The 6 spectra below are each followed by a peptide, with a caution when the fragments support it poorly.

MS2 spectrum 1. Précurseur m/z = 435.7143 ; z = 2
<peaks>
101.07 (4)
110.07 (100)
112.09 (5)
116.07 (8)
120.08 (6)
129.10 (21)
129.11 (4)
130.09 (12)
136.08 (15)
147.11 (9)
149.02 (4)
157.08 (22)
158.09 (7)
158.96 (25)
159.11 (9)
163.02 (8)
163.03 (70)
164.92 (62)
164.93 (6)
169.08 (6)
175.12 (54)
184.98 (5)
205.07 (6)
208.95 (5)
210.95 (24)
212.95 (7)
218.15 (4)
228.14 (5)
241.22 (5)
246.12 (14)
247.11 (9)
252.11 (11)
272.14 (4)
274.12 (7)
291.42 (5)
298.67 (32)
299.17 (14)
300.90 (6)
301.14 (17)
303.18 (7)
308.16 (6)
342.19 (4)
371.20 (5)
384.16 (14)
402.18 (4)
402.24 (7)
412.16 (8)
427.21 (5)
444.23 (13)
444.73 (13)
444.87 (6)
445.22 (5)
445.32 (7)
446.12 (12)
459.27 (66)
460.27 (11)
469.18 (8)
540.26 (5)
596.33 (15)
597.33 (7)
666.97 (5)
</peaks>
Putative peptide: unassigned

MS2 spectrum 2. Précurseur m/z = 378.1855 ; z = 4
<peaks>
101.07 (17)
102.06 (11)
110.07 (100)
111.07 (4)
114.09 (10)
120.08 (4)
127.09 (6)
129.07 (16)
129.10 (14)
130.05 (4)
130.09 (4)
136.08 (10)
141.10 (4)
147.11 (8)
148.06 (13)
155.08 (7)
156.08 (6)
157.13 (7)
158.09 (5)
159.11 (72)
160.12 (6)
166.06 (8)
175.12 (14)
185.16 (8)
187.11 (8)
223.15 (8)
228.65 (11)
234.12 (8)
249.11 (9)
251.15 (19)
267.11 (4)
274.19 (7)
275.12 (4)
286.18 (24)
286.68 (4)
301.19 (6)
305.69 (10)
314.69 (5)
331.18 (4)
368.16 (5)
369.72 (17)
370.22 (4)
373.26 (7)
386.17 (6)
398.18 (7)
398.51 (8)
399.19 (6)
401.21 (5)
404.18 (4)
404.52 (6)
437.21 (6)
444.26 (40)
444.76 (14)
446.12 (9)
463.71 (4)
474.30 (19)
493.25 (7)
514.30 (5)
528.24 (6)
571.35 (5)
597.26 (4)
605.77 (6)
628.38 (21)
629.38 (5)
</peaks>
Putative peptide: KGLAHDC[+57.0215]VATT[+79.9663]KK with an M+1 precursor
Estimated confidence: 70%
Lower-ranked matches: KGLAHDC[+57.0215]VAT[+79.9663]TKK with an M+1 precursor [25%]
Localization is not certain.
Ions assigned for the first candidate:
mz,ion
110.07,imm(H)
444.26,y7 2+
628.38,y5
101.07,a1
129.07,y1-H2O
228.65,y3 2+
147.11,y1
605.77,y10 2+
370.22,b4

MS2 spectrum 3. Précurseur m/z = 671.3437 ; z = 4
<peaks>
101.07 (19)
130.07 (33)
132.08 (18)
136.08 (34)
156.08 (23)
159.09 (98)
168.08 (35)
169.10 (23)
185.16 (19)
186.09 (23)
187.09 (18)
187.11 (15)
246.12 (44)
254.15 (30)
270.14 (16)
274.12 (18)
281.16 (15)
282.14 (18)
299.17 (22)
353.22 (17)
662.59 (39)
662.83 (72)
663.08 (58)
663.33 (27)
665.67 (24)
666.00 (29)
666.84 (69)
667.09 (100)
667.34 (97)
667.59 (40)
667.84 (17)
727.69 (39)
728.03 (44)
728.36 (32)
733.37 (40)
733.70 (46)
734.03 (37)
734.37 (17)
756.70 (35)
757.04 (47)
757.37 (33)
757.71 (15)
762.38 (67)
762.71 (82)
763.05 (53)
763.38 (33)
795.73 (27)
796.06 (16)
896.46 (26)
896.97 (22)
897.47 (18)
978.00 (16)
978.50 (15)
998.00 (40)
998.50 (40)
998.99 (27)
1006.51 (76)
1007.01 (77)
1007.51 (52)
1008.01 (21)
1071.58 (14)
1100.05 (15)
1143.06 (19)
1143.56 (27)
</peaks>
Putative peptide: no reliable match

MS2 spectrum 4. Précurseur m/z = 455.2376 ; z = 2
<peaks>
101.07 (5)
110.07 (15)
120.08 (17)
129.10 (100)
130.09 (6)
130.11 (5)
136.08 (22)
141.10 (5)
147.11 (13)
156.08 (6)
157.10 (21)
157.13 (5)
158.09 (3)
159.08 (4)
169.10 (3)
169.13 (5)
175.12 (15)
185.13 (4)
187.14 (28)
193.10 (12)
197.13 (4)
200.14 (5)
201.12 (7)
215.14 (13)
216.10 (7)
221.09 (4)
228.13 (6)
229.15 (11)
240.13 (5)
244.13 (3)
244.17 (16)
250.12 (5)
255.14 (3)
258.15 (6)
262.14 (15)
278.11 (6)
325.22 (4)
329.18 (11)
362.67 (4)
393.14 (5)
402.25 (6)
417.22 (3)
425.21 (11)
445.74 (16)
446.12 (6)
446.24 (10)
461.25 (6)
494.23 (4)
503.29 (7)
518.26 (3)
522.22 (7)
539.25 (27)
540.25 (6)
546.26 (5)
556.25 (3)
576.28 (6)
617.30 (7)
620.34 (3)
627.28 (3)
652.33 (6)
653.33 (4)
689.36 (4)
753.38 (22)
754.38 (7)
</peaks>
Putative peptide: KQLQS[+79.9663]PK with an M+1 precursor
Estimated confidence: 55%
Lower-ranked matches: KQ[+0.9840]LQS[+79.9663]PK [30%]
The 1 Da shift has two readings: isotope or deamidation.
Ions assigned for the first candidate:
mz,ion
129.10,y1-H2O
539.25,y4
445.74,p-H2O 2+
244.17,y2
147.11,y1
229.15,a2
522.22,y4-NH3
652.33,y5
540.25,y4 iso1
240.13,b2-NH3
101.07,a1
393.14,y3-H2O

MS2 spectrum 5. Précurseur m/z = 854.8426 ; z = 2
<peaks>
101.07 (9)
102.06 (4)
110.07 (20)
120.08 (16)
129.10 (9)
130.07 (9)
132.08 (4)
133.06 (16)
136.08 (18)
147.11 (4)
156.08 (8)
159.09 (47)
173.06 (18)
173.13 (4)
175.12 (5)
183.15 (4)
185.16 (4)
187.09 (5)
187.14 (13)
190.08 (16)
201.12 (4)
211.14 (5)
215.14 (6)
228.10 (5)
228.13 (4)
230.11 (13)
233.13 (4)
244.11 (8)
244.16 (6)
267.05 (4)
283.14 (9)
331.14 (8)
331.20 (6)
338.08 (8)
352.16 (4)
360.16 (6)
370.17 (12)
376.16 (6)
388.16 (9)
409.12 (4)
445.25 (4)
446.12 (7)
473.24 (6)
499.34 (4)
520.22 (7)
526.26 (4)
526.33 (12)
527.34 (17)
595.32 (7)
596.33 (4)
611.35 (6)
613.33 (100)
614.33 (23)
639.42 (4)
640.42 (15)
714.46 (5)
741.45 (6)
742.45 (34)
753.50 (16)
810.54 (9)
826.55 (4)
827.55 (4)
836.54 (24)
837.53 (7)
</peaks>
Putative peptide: unassigned

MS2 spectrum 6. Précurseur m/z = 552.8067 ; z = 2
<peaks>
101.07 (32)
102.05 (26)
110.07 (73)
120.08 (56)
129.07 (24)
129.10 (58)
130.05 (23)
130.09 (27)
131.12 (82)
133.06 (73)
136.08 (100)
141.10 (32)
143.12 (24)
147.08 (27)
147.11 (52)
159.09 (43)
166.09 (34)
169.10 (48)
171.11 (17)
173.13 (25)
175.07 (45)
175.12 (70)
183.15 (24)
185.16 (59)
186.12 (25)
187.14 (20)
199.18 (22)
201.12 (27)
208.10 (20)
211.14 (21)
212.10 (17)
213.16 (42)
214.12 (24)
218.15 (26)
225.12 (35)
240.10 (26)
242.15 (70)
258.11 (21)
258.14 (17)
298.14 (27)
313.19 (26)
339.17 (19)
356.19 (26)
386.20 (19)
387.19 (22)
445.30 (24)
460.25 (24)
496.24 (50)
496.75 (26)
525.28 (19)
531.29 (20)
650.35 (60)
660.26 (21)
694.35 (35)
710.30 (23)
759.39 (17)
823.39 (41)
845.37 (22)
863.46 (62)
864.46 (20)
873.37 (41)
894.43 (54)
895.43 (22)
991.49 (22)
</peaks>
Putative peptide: none found

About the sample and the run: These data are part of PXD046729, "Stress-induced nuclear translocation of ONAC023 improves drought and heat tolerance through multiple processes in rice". Sampled organism(s): Oryza sativa. Tandem mass spectra were obtained on LTQ Orbitrap Velos. Fragment m/z values are accurate only to about 0.5.